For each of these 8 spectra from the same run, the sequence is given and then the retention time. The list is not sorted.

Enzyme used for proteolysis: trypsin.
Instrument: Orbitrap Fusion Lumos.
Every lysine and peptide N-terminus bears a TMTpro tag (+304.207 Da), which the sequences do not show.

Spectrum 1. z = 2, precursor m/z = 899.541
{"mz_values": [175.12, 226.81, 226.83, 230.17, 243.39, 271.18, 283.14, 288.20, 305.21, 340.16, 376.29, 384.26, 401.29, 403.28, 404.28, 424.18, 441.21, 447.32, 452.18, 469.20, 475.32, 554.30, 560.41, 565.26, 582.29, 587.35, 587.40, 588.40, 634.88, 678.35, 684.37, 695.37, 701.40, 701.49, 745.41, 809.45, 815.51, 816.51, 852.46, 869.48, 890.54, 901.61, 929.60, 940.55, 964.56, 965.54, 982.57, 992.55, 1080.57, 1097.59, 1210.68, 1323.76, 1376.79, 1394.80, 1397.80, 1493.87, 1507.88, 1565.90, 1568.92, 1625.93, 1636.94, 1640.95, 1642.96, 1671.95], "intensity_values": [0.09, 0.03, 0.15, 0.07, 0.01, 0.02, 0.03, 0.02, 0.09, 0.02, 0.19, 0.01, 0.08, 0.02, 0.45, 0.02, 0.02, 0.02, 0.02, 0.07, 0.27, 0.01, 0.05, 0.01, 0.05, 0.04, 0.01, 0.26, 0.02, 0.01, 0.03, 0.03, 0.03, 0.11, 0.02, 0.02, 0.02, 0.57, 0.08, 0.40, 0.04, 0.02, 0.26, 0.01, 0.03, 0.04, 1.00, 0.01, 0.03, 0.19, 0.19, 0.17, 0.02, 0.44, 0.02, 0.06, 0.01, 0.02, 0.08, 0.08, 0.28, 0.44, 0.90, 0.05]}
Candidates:
1. VALLDIPANGEIIR, probability 99%
Labelled peaks: 982.57 y9, 816.51 b5, 404.28 b1, 1394.80 y13, 869.48 y8, 475.32 b2, 929.60 b6, 588.40 b3, 376.29 a1, 1097.59 y10, 1210.68 y11, 1323.76 y12, 701.49 b4, 175.12 y1, 305.21 tag ion, 401.29 y3, 852.46 y8-NH3, 469.20 internal PANGE, 560.41 a3, 582.29 internal PANGEI, 587.35 y5, 965.54 y9-NH3, 890.54 prec-H2O^2+, 684.37 y6-NH3, 283.14 internal PAN, 701.40 y6, 964.56 y9-H2O, 1080.57 y10-NH3, 901.61 a6, 447.32 a2, 271.18 y2-NH3, 340.16 internal PANG, 288.20 y2, 1397.80 b11, 1376.79 y13-H2O, 384.26 y3-NH3
tR = 85.0 min

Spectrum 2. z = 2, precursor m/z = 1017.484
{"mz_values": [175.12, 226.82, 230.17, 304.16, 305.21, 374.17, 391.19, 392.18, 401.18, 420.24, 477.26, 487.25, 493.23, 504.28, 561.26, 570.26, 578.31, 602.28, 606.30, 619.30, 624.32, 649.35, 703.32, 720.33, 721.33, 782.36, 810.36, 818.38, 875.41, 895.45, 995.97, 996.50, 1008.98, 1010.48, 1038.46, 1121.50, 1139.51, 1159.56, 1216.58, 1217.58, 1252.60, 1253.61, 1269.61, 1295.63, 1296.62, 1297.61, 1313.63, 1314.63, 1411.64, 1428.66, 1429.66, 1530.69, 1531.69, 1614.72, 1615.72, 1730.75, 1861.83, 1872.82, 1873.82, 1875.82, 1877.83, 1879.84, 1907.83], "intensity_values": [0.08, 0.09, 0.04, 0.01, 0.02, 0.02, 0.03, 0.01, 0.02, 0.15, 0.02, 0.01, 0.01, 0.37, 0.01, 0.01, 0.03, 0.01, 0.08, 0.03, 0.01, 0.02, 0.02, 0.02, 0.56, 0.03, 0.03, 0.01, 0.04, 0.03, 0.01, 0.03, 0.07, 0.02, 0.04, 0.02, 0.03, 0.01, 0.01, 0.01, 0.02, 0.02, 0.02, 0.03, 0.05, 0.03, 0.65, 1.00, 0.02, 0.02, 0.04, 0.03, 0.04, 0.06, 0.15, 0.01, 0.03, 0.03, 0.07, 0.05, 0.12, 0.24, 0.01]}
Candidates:
1. DGEDPGYTLYDLSER, probability 99%
Labelled peaks: 1314.63 y11 iso1, 1313.63 y11, 721.33 b4, 504.28 y4, 420.24 b1, 175.12 y1, 606.30 b3, 1008.98 prec-NH3^2+, 1614.72 y14, 1531.69 b11 iso1, 875.41 b6, 1038.46 b7, 895.45 y7, 391.19 y3, 1530.69 b11, 996.50 y8, 578.31 a3, 1139.51 b8, 1295.63 y11-H2O, 782.36 y6, 619.30 y5, 374.17 y3-NH3, 305.21 tag ion, 1428.66 y12, 477.26 b2, 1253.61 b9 iso1, 1121.50 b8-H2O, 1010.48 a7, 1252.60 b9, 703.32 b4-H2O, 1411.64 y12-NH3, 1159.56 y9, 487.25 y4-NH3, 1217.58 y10 iso1, 1216.58 y10, 602.28 y5-NH3, 392.18 internal LYD, 304.16 y2, 493.23 internal TLYD, 818.38 b5
tR = 68.0 min

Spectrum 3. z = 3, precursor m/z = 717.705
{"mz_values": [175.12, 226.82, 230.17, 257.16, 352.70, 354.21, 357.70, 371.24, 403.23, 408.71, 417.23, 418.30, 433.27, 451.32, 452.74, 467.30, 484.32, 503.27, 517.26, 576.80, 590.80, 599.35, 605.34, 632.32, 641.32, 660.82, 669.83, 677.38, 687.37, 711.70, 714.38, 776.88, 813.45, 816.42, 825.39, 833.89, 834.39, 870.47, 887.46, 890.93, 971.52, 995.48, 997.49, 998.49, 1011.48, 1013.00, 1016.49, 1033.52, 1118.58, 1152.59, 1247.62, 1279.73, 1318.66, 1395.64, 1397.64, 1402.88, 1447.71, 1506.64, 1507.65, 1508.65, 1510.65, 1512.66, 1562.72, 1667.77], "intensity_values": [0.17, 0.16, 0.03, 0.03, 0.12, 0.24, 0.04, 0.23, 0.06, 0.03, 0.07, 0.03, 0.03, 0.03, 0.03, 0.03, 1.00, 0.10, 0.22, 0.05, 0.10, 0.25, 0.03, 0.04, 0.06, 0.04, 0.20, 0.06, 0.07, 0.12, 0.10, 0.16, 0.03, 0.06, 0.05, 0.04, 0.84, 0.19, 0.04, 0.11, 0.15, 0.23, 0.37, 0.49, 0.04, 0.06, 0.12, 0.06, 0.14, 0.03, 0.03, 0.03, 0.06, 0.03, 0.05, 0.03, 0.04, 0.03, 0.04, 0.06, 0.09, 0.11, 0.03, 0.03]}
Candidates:
1. QRDEAEFTGVDDIPVR, probability 99%
Labelled peaks: 484.32 y4, 834.39 b12^2+, 599.35 y5, 354.21 y3-NH3, 371.24 y3, 517.26 b6^2+, 669.83 b9^2+, 870.47 y8, 175.12 y1, 776.88 b11^2+, 971.52 y9, 1118.58 y10, 711.70 prec-H2O^3+, 1016.49 b6-NH3, 352.70 b3^2+, 890.93 b13^2+, 714.38 y6, 590.80 b7^2+, 417.23 b4^2+, 687.37 b3-NH3, 641.32 b8^2+, 1033.52 b6, 816.42 b4-NH3, 1318.66 y12, 825.39 b12-H2O^2+, 1447.71 y13, 887.46 b5-NH3, 660.82 b9-H2O^2+, 632.32 b8-H2O^2+, 257.16 y2-NH3, 1562.72 y14, 1667.77 b12, 467.30 y4-NH3, 433.27 b1, 408.71 b4-NH3^2+, 1247.62 y11, 452.74 b5^2+, 813.45 y7
tR = 59.0 min

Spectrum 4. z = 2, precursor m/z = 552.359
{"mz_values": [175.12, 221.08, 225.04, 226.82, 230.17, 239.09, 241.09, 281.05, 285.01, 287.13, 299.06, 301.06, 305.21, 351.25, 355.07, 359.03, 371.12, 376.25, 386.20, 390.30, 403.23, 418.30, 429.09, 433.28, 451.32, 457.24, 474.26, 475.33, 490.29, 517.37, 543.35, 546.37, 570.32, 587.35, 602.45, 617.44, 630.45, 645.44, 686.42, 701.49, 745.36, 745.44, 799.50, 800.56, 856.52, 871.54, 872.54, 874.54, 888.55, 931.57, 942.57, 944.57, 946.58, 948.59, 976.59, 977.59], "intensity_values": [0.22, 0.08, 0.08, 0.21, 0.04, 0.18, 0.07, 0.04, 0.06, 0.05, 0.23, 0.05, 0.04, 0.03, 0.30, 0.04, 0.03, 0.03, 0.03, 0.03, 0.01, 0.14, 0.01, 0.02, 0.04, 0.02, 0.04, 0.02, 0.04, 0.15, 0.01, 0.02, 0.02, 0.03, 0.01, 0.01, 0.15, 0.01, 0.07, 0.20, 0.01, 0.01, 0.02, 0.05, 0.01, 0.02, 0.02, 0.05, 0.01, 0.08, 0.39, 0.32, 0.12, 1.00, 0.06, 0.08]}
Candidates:
1. LVIAVER, probability 99%
Labelled peaks: 175.12 y1, 701.49 b4, 630.45 b3, 517.37 b2, 418.30 b1, 686.42 y6, 800.56 b5, 287.13 y2-NH3, 305.21 tag ion, 474.26 y4, 587.35 y5, 386.20 y3-NH3, 390.30 a1, 570.32 y5-NH3, 457.24 y4-NH3, 403.23 y3, 543.35 prec-H2O^2+, 602.45 a3
tR = 64.8 min

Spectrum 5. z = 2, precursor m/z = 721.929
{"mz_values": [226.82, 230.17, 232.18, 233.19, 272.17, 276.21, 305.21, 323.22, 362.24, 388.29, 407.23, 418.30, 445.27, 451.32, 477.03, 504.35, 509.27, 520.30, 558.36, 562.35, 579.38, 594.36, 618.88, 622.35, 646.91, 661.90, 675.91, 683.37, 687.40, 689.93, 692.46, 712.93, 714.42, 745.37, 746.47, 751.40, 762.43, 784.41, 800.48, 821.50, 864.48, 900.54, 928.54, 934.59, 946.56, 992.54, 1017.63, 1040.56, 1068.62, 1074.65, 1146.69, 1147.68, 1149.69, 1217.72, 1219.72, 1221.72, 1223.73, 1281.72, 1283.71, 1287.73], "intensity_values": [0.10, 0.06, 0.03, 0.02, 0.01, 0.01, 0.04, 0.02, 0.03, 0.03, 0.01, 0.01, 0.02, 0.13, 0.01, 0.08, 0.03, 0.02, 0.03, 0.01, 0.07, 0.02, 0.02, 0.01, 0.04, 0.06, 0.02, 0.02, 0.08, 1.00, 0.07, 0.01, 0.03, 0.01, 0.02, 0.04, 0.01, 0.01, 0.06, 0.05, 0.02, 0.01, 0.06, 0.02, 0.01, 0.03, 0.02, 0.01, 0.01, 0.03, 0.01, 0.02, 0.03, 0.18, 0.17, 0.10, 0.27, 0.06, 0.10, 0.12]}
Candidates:
1. GM(ox)IELQK, probability 99%
Labelled peaks: 689.93 prec-CH4SO^2+, 451.32 y1, 687.40 b4-CH4SO, 579.38 y2, 692.46 y3, 800.48 b5-CH4SO, 928.54 b6-CH4SO, 821.50 y4, 305.21 tag ion, 751.40 b4, 362.24 b1, 992.54 b6, 509.27 b2, 558.36 b3-CH4SO, 864.48 b5, 445.27 b2-CH4SO, 934.59 y5, 594.36 a3, 1017.63 y6-CH4SO, 562.35 y2-NH3, 622.35 b3, 712.93 prec-H2O^2+
tR = 54.9 min

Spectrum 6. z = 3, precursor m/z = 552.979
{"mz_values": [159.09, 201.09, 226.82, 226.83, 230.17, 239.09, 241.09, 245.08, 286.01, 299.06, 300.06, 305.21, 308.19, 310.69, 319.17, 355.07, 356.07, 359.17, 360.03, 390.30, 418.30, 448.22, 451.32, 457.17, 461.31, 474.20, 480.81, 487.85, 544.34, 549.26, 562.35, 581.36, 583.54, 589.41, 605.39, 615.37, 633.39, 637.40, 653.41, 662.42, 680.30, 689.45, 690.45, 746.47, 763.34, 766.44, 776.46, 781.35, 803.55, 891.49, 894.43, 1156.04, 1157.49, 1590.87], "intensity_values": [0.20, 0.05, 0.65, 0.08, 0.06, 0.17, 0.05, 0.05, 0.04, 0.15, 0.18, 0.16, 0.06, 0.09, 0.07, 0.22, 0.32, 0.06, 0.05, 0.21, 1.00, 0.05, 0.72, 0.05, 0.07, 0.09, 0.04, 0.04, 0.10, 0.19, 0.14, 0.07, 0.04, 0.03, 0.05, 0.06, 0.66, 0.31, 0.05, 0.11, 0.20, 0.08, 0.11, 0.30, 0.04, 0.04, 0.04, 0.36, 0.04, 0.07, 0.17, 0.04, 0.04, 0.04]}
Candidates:
1. IPFNDEWK, probability 99%
Labelled peaks: 418.30 b1, 451.32 y1, 637.40 y2, 390.30 a1, 159.09 Imm-W, 305.21 tag ion, 662.42 b3, 474.20 internal PFND, 310.69 y2-NH3^2+, 891.49 b5, 359.17 internal PFN, 776.46 b4, 766.44 y3
tR = 77.8 min

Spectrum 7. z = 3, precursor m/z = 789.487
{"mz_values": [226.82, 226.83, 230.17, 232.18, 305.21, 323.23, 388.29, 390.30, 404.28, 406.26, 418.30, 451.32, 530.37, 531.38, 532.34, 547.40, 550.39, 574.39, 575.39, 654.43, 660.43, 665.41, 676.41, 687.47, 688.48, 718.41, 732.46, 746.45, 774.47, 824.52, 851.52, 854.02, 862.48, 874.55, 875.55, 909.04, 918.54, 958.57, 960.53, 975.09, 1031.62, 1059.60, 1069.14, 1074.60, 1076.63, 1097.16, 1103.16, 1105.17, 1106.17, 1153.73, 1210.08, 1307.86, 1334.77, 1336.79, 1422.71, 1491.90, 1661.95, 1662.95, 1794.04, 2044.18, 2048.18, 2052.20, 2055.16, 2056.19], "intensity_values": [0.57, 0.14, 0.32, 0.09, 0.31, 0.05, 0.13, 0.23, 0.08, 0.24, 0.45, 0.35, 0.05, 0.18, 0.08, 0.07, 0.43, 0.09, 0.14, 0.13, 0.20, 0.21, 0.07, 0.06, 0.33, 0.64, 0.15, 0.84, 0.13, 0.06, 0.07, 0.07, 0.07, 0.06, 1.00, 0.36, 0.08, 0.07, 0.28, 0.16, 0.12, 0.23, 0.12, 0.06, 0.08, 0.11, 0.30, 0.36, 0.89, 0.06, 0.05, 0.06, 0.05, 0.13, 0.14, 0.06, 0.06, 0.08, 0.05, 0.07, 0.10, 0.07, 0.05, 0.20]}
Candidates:
1. ILENGEVKPLDVK, probability 99%
Labelled peaks: 875.55 y5, 746.45 b8^2+, 418.30 b1, 550.39 y2, 909.04 b11^2+, 451.32 y1, 305.21 tag ion, 960.53 b6, 1059.60 b7, 390.30 a1, 665.41 y3, 660.43 b3, 531.38 b2, 975.09 y12^2+, 654.43 y6^2+, 774.47 b4, 918.54 y11^2+, 854.02 y10^2+, 851.52 b10^2+, 958.57 b12^2+, 1491.90 b8, 1307.86 y6
tR = 72.2 min

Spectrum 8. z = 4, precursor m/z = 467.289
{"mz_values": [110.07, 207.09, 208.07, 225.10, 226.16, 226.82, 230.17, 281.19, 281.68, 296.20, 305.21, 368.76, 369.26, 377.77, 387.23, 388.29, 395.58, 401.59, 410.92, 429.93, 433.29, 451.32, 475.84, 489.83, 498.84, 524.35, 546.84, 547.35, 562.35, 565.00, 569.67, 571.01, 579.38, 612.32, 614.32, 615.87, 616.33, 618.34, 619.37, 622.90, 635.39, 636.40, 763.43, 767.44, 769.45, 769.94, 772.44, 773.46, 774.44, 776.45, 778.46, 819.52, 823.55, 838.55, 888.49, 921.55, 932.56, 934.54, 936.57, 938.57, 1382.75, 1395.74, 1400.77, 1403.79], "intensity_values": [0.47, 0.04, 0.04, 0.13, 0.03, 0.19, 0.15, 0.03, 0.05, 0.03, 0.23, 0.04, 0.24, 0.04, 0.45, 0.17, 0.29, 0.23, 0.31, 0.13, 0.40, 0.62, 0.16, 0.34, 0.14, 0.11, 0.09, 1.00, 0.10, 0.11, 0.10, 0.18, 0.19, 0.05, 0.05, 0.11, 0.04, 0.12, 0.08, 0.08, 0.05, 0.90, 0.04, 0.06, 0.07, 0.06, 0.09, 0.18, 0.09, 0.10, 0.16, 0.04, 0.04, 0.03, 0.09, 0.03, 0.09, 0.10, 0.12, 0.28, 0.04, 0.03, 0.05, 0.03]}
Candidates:
1. KQLDHGQK, probability 99%
Labelled peaks: 547.35 b4^2+, 636.40 y3, 451.32 y1, 110.07 Imm-H, 387.23 y4^2+, 433.29 b2^2+, 489.83 b3^2+, 410.92 b5^3+, 369.26 b1^2+, 305.21 tag ion, 579.38 y2, 773.46 y4, 429.93 b6^3+, 615.87 b5^2+, 562.35 y2-NH3, 888.49 y5, 619.37 y3-NH3, 281.68 y2-NH3^2+, 226.16 y1^2+
tR = 35.7 min